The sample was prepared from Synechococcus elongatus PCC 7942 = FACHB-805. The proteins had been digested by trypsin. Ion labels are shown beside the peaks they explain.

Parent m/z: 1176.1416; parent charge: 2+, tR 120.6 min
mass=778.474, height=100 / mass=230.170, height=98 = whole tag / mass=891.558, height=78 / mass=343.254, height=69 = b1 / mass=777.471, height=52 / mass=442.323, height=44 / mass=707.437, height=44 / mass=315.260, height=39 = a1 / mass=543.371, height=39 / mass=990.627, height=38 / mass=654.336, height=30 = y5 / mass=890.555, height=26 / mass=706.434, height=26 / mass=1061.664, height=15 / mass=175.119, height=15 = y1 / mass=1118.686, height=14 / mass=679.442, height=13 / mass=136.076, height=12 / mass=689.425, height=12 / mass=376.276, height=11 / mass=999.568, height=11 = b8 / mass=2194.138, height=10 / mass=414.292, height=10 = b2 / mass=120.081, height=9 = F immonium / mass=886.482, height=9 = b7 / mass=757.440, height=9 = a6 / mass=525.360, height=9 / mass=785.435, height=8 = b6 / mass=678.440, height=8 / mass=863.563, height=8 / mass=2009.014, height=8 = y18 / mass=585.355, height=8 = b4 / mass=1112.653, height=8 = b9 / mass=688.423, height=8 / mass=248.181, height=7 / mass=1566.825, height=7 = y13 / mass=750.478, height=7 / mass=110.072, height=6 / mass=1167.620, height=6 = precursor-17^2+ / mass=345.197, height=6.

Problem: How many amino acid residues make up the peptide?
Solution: 19 residues.

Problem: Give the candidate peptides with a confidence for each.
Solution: (tmt)-LAGNAETLIQQLTDFFGQR
Certainty: fairly high, 90%

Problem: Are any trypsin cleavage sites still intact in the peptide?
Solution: Zero.

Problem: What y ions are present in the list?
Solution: y1, y5, y13 and y18.